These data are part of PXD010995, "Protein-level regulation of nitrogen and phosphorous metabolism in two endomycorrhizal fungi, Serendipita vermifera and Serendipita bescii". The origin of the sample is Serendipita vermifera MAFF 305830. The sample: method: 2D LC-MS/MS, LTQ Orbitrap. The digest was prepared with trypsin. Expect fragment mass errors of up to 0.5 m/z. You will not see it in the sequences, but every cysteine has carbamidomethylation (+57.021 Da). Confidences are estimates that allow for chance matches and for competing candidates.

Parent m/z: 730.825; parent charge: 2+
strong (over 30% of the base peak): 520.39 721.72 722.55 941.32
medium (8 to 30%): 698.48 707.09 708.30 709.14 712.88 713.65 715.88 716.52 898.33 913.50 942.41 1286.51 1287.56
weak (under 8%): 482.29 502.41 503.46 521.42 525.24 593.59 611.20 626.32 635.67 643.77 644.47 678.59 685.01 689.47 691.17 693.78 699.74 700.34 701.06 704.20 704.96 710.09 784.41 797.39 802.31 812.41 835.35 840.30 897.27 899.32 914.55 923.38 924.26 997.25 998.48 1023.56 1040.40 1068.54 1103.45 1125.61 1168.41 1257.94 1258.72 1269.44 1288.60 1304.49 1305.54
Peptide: no reliable match